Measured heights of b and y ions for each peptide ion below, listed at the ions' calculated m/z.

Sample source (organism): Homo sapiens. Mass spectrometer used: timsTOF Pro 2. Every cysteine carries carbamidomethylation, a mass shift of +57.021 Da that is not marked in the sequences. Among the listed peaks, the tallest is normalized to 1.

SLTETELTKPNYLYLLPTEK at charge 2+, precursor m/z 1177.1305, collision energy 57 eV
276.155 | 0.63 <y2> / 377.203 | 0.61 <y3> / 474.256 | 0.94 <y4> / 532.261 | 0.46 <b5> / 587.340 | 0.44 <y5> / 661.304 | 0.67 <b6> /
700.424 | 1.00 <y6> / 774.388 | 0.56 <b7> / 863.487 | 0.72 <y7> / 875.436 | 0.29 <b8> / 976.571 | 0.15 <y8> / 1003.531 | 0.22 <b9> /
1139.635 | 0.33 <y9> / 1350.730 | 0.17 <y11>

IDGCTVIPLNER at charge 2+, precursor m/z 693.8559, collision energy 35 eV
418.204 | 0.40 <y3> / 628.341 | 1.00 <y5> / 741.425 | 0.51 <y6> / 759.371 | 0.68 <b7> / 840.494 | 0.48 <y7> / 941.541 | 0.88 <y8> /
969.507 | 0.54 <b9> / 1273.620 | 0.40 <y11>

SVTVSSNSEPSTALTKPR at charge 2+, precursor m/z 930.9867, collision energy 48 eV
187.108 | 0.76 <b2> / 288.155 | 1.00 <b3> / 501.314 | 0.56 <y4> / 614.398 | 0.69 <y5> / 762.363 | 0.48 <b8> / 970.568 | 0.38 <y9> /
1099.611 | 0.23 <y10> / 1474.750 | 0.30 <y14>

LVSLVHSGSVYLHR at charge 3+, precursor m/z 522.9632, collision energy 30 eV
528.273 | 1.00 <y9++> / 577.807 | 0.43 <y10++> / 588.325 | 0.66 <y4> / 677.865 | 0.93 <y12++> / 727.399 | 0.79 <y13++> / 774.426 | 0.69 <y6> /
831.447 | 0.51 <y7> / 880.489 | 0.46 <b9> / 918.479 | 0.73 <y8> / 1055.538 | 0.49 <y9>

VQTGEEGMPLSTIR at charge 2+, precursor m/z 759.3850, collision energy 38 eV
329.182 | 0.69 <b3> / 386.203 | 0.25 <b4> / 389.251 | 0.18 <y3> / 476.283 | 0.23 <y4> / 515.246 | 0.21 <b5> / 589.367 | 0.32 <y5> /
644.289 | 0.23 <b6> / 686.420 | 1.00 <y6> / 701.310 | 0.10 <b7> / 817.460 | 0.19 <y7> / 832.351 | 0.30 <b8> / 874.482 | 0.42 <y8> /
1003.524 | 0.28 <y9> / 1042.487 | 0.15 <b10> / 1132.567 | 0.15 <y10> / 1189.588 | 0.20 <y11> / 1290.636 | 0.18 <y12>

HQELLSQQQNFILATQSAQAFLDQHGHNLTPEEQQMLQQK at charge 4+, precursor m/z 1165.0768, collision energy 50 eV
395.167 | 0.40 <b3> / 403.230 | 0.28 <y3> / 508.251 | 0.25 <b4> / 546.775 | 0.40 <b9++> / 581.282 | 0.48 <y9++> / 603.797 | 0.65 <b10++> /
621.336 | 0.30 <b5> / 629.808 | 0.40 <y10++> / 677.331 | 1.00 <b11++> / 708.367 | 0.39 <b6> / 733.873 | 0.50 <b12++> / 775.413 | 0.46 <y6> /
836.426 | 0.03 <b7> / 964.485 | 0.20 <b8> / 1023.495 | 0.24 <y17++> / 1081.008 | 0.41 <y18++> / 1092.543 | 0.20 <b9> / 1119.069 | 0.32 <b20++> /
1137.550 | 0.07 <y19++> / 1161.557 | 0.37 <y9> / 1206.586 | 0.18 <b10> / 1246.603 | 0.35 <y21++> / 1258.610 | 0.17 <y10> / 1306.659 | 0.29 <b23++> /
1310.632 | 0.44 <y22++> / 1346.151 | 0.27 <y23++> / 1389.667 | 0.30 <y24++> / 1466.739 | 0.16 <b12> / 1467.728 | 0.46 <b26++> / 1579.823 | 0.03 <b13> /
1596.281 | 0.28 <y28++>

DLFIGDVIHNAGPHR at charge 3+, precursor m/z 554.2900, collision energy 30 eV
376.187 | 0.30 <b3> / 394.699 | 0.29 <y7++> / 409.231 | 0.30 <y3> / 451.241 | 0.78 <y8++> / 466.252 | 0.40 <y4> / 500.775 | 0.41 <y9++> /
537.289 | 0.47 <y5> / 558.289 | 0.37 <y10++> / 586.800 | 0.53 <y11++> / 598.309 | 0.29 <b11++> / 643.342 | 0.37 <y12++> / 651.332 | 0.69 <y6> /
716.876 | 0.37 <y13++> / 788.391 | 1.00 <y7> / 901.475 | 0.37 <y8> / 1000.544 | 0.32 <y9> / 1172.592 | 0.20 <y11>

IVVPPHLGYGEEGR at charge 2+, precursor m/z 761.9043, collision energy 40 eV
312.228 | 0.75 <b3> / 490.226 | 0.69 <y4> / 547.247 | 1.00 <y5> / 643.393 | 0.75 <b6> / 756.477 | 0.69 <b7> / 767.332 | 0.34 <y7> /
880.416 | 0.51 <y8> / 1114.528 | 0.51 <y10> / 1211.580 | 0.48 <y11> / 1291.668 | 0.48 <b12>

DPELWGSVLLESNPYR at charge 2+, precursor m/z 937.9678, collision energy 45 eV
213.087 | 0.50 <b2> / 342.130 | 0.85 <b3> / 435.235 | 0.57 <y3> / 455.214 | 1.00 <b4> / 636.310 | 0.46 <y5> / 641.293 | 0.21 <b5> /
698.314 | 0.45 <b6> / 765.353 | 0.59 <y6> / 785.346 | 0.39 <b7> / 878.437 | 0.49 <y7> / 884.415 | 0.47 <b8> / 991.521 | 0.72 <y8> /
997.499 | 0.22 <b9> / 1090.589 | 0.34 <y9> / 1110.583 | 0.34 <b10> / 1177.621 | 0.28 <y10> / 1234.643 | 0.48 <y11> / 1420.722 | 0.44 <y12> /
1533.806 | 0.20 <y13>

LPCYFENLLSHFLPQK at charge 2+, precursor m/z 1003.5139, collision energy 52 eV
371.175 | 0.99 <b3> / 372.224 | 0.78 <y3> / 485.308 | 0.73 <y4> / 534.238 | 0.47 <b4> / 632.377 | 0.60 <y5> / 681.307 | 0.06 <b5> /
769.436 | 0.47 <y6> / 810.349 | 0.67 <b6> / 856.468 | 0.76 <y7> / 924.392 | 0.21 <b7> / 969.552 | 0.84 <y8> / 1037.476 | 1.00 <b8> /
1082.636 | 0.71 <y9> / 1150.560 | 0.38 <b9> / 1196.679 | 0.43 <y10> / 1325.721 | 0.65 <y11> / 1374.651 | 0.07 <b11> / 1521.719 | 0.18 <b12> /
1634.804 | 0.39 <b13>

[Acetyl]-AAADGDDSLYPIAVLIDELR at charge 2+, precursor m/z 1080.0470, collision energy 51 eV
658.232 | 1.00 <b7> / 745.263 | 0.61 <b8> / 758.441 | 0.71 <y6> / 857.509 | 0.81 <y7> / 1138.683 | 0.96 <y10>